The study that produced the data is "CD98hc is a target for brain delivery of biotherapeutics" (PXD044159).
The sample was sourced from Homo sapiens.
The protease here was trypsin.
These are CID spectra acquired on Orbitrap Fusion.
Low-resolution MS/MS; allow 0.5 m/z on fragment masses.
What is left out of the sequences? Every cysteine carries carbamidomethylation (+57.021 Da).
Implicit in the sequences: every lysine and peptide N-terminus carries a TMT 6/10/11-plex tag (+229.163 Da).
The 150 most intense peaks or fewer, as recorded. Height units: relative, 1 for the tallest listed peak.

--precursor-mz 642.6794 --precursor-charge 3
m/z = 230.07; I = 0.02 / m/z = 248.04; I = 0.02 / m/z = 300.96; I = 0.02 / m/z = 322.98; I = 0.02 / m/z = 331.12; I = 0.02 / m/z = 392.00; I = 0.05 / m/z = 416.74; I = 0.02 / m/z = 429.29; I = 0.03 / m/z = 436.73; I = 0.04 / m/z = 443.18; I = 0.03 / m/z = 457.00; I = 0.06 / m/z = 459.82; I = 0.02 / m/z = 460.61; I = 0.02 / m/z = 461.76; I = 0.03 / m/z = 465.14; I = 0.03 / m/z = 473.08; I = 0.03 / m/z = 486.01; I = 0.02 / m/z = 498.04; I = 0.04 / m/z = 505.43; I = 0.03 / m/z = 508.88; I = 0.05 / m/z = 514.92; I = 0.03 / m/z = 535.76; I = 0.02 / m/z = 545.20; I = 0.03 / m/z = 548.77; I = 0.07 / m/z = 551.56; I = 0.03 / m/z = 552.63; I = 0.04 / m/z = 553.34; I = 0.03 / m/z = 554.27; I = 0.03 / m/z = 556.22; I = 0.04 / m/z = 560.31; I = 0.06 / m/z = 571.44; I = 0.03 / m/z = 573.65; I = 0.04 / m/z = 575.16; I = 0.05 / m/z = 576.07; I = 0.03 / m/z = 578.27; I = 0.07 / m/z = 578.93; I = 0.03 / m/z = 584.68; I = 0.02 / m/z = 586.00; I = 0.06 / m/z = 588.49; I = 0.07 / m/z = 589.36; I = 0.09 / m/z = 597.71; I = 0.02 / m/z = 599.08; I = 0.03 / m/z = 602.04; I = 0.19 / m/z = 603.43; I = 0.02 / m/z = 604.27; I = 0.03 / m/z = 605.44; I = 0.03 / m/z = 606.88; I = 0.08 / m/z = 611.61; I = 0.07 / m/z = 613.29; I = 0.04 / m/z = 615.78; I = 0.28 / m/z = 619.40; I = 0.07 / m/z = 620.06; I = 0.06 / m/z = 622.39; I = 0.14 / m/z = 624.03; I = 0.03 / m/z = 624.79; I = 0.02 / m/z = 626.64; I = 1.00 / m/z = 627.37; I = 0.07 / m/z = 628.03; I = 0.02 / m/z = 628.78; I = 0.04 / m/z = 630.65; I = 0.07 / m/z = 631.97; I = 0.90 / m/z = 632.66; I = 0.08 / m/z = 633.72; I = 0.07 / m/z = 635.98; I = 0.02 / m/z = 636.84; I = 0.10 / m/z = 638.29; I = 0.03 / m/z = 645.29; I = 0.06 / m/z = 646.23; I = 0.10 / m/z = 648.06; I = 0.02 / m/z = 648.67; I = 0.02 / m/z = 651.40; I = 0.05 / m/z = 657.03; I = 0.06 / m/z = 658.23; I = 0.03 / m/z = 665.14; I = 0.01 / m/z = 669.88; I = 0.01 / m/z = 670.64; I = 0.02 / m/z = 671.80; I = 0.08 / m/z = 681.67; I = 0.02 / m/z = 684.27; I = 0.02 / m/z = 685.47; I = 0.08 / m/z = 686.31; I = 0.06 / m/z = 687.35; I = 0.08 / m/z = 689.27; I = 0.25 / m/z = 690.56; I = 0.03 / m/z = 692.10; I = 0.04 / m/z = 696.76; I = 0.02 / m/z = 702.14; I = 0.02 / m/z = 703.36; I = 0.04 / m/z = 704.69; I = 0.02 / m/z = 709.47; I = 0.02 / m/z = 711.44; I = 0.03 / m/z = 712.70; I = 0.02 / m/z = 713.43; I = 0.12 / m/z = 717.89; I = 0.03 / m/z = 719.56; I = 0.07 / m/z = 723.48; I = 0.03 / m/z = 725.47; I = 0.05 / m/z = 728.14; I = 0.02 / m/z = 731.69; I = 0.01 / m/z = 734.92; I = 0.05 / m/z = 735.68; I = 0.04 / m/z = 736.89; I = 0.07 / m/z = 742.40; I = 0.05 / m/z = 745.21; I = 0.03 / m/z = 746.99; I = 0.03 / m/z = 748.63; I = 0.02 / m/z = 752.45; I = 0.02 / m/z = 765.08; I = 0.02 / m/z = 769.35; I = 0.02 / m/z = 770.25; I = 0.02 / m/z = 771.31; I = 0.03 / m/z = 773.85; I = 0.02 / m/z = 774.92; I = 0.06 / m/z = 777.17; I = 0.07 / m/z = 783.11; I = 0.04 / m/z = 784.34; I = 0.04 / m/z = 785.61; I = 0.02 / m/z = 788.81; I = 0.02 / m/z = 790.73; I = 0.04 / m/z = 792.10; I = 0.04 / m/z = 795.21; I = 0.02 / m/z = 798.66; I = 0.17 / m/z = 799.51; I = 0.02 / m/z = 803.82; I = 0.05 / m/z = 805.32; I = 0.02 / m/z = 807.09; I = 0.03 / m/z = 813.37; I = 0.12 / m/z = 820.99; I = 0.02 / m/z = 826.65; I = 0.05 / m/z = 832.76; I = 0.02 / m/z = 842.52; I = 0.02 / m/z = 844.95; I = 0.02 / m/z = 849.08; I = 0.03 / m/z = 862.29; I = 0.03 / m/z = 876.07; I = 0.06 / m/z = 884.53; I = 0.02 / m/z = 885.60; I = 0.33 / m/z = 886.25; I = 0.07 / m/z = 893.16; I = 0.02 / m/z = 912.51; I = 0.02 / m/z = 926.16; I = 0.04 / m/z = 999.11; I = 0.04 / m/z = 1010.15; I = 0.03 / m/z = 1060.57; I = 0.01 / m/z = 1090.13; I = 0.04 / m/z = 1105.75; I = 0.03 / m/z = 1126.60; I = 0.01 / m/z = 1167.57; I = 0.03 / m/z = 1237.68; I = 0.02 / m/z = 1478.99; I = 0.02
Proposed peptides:
* AGVMGPP(ox)GSRGASGPAGVR, 0.40
Neutral mass: 1925.016 Da
Identified fragments: 331.12: y3, 588.49: b4, 606.88: b11++, 636.84: precursor-H2O+++, 645.29: b5, 742.40: b6, 798.66: b16++, 813.37: y18++, 912.51: b8